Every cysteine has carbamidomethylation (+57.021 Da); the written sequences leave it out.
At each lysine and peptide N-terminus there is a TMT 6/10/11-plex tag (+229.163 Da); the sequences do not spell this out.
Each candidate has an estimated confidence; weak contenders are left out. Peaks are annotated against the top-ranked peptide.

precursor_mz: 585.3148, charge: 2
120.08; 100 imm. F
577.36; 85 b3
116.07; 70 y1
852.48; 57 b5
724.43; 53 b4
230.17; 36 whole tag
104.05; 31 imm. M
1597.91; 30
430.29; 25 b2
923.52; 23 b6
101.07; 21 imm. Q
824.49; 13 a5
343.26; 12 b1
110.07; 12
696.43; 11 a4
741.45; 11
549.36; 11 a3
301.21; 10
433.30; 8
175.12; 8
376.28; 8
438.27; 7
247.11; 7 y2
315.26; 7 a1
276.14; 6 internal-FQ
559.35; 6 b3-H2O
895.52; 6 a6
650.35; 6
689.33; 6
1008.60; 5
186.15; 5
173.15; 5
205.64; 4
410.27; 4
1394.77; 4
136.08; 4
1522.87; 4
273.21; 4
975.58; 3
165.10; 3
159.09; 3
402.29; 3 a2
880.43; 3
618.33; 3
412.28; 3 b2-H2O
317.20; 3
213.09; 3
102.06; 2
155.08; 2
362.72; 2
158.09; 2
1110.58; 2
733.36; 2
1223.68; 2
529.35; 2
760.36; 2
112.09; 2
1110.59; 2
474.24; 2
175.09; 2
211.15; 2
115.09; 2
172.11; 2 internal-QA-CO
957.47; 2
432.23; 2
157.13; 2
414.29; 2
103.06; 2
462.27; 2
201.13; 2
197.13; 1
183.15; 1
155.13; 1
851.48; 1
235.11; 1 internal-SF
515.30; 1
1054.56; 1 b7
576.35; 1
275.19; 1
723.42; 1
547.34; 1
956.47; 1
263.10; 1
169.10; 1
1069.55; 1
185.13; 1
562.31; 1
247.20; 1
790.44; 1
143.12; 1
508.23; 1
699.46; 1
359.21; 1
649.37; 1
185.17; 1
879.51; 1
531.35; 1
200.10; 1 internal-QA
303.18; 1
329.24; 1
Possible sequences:
#1 LSFFQAMP (confidence 0.99)
PTMs: only the fixed ones; Elemental formula: C53[13C]4H85N10[15N]O13S; Mass error: -0.3 ppm; Bonds covered: 7 of 7; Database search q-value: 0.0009; Protein: Dienelactone hydrolase family protein (H16_A2215, Q0K9K9); Position in protein: 224-231; Neutral mass: 1168.615 Da; Termini: one end was not made by the enzyme

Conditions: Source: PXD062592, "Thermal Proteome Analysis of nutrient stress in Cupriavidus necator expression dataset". The sample was prepared from Cupriavidus necator H16. Sample conditions: strain: H16; material: cells. Proteins were digested with trypsin. Instrument used: Q Exactive. Charge deconvolution was applied to those fragments whose charge was readable.